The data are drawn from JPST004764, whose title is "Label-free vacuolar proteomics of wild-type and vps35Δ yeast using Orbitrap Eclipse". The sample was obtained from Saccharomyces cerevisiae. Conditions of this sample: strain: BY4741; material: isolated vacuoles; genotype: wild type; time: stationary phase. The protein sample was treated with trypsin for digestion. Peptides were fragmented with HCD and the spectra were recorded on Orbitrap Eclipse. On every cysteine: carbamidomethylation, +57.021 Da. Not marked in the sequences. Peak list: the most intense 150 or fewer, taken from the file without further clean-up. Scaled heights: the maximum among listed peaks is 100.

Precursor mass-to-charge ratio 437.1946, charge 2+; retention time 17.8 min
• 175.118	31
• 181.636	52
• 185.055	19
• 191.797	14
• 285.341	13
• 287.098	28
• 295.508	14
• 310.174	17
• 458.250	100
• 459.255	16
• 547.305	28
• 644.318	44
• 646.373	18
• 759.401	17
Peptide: DNGEPWR 95%
Modifications: none | Formula: C37H52N12O13 | Error: -3.5 ppm | Matched intensity: 53% | Bonds covered: 4 of 6 | Residues whose order the peaks leave open: D1-N2, P5-W6
Annotated peaks: 175.118: y1, 458.250: y3, 644.318: y5, 287.098: b3, 459.255: y3 iso1